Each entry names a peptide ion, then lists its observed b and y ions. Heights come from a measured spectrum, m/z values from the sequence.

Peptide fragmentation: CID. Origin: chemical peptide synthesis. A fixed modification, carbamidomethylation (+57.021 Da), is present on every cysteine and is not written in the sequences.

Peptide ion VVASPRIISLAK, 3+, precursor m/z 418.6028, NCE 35
147.113  8 y1 / 166.121  1 y3^2+ / 199.144  999 b2 / 209.637  2 y4^2+ / 218.150  8 y2 / 266.179  1 y5^2+ / 270.181  55 b3 / 322.721  2 y6^2+ /
331.234  3 y3 / 357.213  18 b4 / 362.229  7 b7^2+ / 418.771  1 b8^2+ / 449.298  122 y8^2+ / 462.287  4 b9^2+ / 518.829  6 b10^2+ / 531.350  10 y5 /
554.348  13 b11^2+ / 577.866  655 y11^2+ / 610.367  2 b6 / 644.434  2 y6 / 723.451  5 b7 / 836.535  2 b8 / 984.620  1 y9 / 1036.651  1 b10

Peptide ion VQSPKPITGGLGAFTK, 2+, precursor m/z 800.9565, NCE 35
228.134  10 b2 / 248.160  21 y2 / 315.166  37 b3 / 395.229  55 y3 / 412.219  6 b4 / 426.235  5 y9^2+ / 426.253  5 b8^2+ / 466.266  21 y4 /
483.274  4 b10^2+ / 523.287  91 y5 / 531.303  38 y11^2+ / 540.314  21 b5 / 568.327  21 b12^2+ / 595.351  191 y12^2+ / 603.846  15 b13^2+ / 636.372  28 y6 /
637.367  13 b6 / 643.877  282 y13^2+ / 677.380  12 b14^2+ / 693.393  35 y7 / 727.904  26 b15^2+ / 750.414  127 y8 / 750.451  127 b7 / 751.422  87 y15^2+ /
851.462  204 y9 / 851.499  204 b8 / 908.520  27 b9 / 964.546  33 y10 / 965.541  27 b10 / 1061.599  999 y11 / 1078.625  35 b11 / 1135.647  17 b12 /
1189.694  53 y12 / 1206.684  69 b13 / 1286.747  281 y13 / 1353.753  68 b14 / 1373.779  175 y14 / 1454.800  30 b15 / 1501.837  1 y15

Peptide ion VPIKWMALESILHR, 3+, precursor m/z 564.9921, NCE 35
175.119  127 y1 / 197.128  119 b2 / 213.135  49 y3^2+ / 269.677  31 y4^2+ / 310.213  64 b3 / 312.178  274 y2 / 313.193  262 y5^2+ / 377.714  90 y6^2+ /
378.217  90 b6^2+ / 413.736  73 b7^2+ / 425.262  996 y3 / 434.256  234 y7^2+ / 438.307  86 b4 / 469.775  177 y8^2+ / 470.278  220 b8^2+ / 534.799  262 b9^2+ /
535.295  222 y9^2+ / 538.346  550 y4 / 578.315  135 b10^2+ / 624.387  111 b5 / 625.378  902 y5 / 628.334  427 y10^2+ / 634.857  106 b11^2+ / 691.399  118 b12^2+ /
692.382  677 y11^2+ / 748.924  999 y12^2+ / 754.421  676 y6 / 755.427  326 b6 / 759.929  269 b13^2+ / 797.450  866 y13^2+ / 826.464  235 b7 / 867.505  106 y7 /
938.542  66 y8 / 939.548  196 b8 / 1068.591  96 b9 / 1069.582  45 y9 / 1155.623  54 b10 / 1255.662  20 y10 / 1268.707  9 b11 / 1381.791  13 b12 /
1383.757  8 y11

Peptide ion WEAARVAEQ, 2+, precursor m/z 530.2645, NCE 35
147.076  1 y1 / 276.119  75 y2 / 301.666  1 y5^2+ / 316.129  416 b2 / 347.156  40 y3 / 357.190  1 b6^2+ / 372.704  4 y7^2+ / 387.166  105 b3 /
392.709  6 b7^2+ / 437.225  4 y8^2+ / 446.225  55 y4 / 457.230  53 b8^2+ / 458.203  41 b4 / 602.326  104 y5 / 614.305  77 b5 / 673.363  183 y6 /
713.373  100 b6 / 744.400  999 y7 / 784.410  249 b7 / 873.442  59 y8 / 913.453  335 b8

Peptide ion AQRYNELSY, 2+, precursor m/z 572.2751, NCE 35
182.081  156 y1 / 200.103  21 b2 / 269.113  595 y2 / 317.159  1 b5^2+ / 356.204  52 b3 / 382.197  103 y3 / 438.222  120 b7^2+ / 481.738  860 b8^2+ /
511.240  44 y4 / 519.267  38 b4 / 536.757  11 y8^2+ / 625.283  17 y5 / 633.310  73 b5 / 762.353  197 b6 / 788.346  45 y6 / 875.437  999 b7 /
944.447  76 y7 / 962.469  358 b8

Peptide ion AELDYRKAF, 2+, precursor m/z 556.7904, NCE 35
166.086  23 y1 / 201.087  174 b2 / 237.123  45 y2 / 314.171  31 b3 / 342.695  262 y5^2+ / 365.218  72 y3 / 374.685  90 b6^2+ / 400.208  66 y6^2+ /
429.198  75 b4 / 438.732  32 b7^2+ / 456.751  999 y7^2+ / 474.251  350 b8^2+ / 521.272  207 y8^2+ / 521.319  207 y4 / 592.261  6 b5 / 684.383  367 y5 /
748.362  67 b6 / 799.410  295 y6 / 876.457  108 b7 / 912.494  231 y7 / 947.495  13 b8 / 1041.536  4 y8

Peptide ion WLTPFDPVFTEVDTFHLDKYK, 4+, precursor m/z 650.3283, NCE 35
185.104  12 y4^3+ / 222.799  4 y5^3+ / 268.485  9 y6^3+ / 277.153  9 y4^2+ / 300.171  51 b2 / 310.176  14 y2 / 317.508  4 y7^3+ / 333.695  3 y5^2+ /
351.191  4 y8^3+ / 389.533  11 y9^3+ / 401.218  94 b3 / 402.224  25 y6^2+ / 422.556  20 y10^3+ / 438.271  21 y3 / 475.758  20 y7^2+ / 498.271  11 b4 /
499.252  68 y12^3+ / 526.282  42 y8^2+ / 548.275  307 y13^3+ / 553.298  48 y4 / 581.298  20 y14^3+ / 583.796  85 y9^2+ / 613.649  308 y15^3+ / 633.330  251 y10^2+ /
645.340  2 b5 / 666.382  13 y5 / 697.851  100 y11^2+ / 733.365  175 y18^3+ / 748.375  285 y12^2+ / 760.366  257 b6 / 763.712  14 b19^3+ / 767.048  318 y19^3+ /
821.909  999 y13^2+ / 857.419  88 b7 / 871.443  59 y14^2+ / 919.970  153 y15^2+ / 950.509  3 y7 / 956.488  148 b8 / 977.483  31 y16^2+ / 1023.504  5 b17^2+ /
1051.017  1 y17^2+ / 1051.557  10 y8 / 1081.017  7 b18^2+ / 1099.544  8 y18^2+ / 1103.556  21 b9 / 1145.065  1 b19^2+ / 1166.584  2 y9 / 1204.604  4 b10 /
1333.646  3 b11 / 1495.743  1 y12

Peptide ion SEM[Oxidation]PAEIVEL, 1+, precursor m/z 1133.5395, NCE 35
360.213  2 y3 / 364.117  31 b3 / 461.170  5 b4 / 473.297  4 y4 / 532.207  34 b5 / 602.340  16 y5 / 661.250  242 b6 / 673.377  9 y6 /
770.429  366 y7 / 774.334  721 b7 / 873.402  999 b8 / 917.465  147 y8 / 1002.445  970 b9

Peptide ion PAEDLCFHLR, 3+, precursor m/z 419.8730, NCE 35
169.097  150 b2 / 175.119  113 y1 / 213.135  418 y3^2+ / 286.669  102 y4^2+ / 288.203  232 y2 / 298.140  73 b3 / 366.684  202 y5^2+ / 413.167  633 b4 /
423.226  113 y6^2+ / 425.262  288 y3 / 480.740  315 y7^2+ / 485.708  139 b8^2+ / 526.251  121 b5 / 542.250  54 b9^2+ / 545.261  999 y8^2+ / 572.330  755 y4 /
580.779  947 y9^2+ / 686.281  72 b6 / 732.361  140 y5 / 833.350  8 b7 / 845.445  38 y6 / 960.472  33 y7 / 970.409  6 b8

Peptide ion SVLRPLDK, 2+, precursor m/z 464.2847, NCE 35
147.113  151 y1 / 187.108  184 b2 / 236.642  1 y4^2+ / 262.140  164 y2 / 277.176  3 b5^2+ / 300.192  24 b3 / 314.692  5 y5^2+ / 371.235  303 y6^2+ /
375.224  21 y3 / 391.232  3 b7^2+ / 420.769  102 y7^2+ / 456.293  369 b4 / 472.277  202 y4 / 553.346  13 b5 / 628.378  238 y5 / 666.430  309 b6 /
741.462  960 y6 / 781.457  999 b7 / 840.530  8 y7